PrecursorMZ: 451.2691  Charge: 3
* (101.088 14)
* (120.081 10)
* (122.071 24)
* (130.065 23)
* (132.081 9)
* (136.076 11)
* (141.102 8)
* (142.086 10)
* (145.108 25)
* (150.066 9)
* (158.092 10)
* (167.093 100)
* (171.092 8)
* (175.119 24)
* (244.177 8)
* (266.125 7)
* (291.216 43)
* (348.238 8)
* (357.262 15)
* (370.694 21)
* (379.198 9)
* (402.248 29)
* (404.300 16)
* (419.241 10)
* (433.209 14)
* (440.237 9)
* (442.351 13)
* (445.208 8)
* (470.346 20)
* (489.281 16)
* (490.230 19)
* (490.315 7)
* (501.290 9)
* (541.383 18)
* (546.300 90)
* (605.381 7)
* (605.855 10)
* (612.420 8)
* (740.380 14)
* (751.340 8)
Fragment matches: 175.12 y1 +R, 489.28 y4 +NSL, 546.30 y5 +G, 740.38 y6 +H(+57.02), 370.69 y6++, 244.18 b1 +(+144.10)-V, 357.26 b2 +L, 470.35 b3 +I, 541.38 b4 +A, 612.42 b5 +A, 158.09 y1-NH3, 442.35 a3, 145.11 tag ion
Interpretation: (+144.10)-VLIAAH(+57.02)GNSLR (fair)
Measured neutral mass: 1350.785 Da

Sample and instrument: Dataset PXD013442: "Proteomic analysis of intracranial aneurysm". Species: Homo sapiens. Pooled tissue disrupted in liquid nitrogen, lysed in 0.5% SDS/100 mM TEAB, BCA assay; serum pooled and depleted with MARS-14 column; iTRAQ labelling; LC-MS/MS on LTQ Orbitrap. Enzyme: trypsin. Instrument used: LTQ Orbitrap. Fragmentation used: HCD.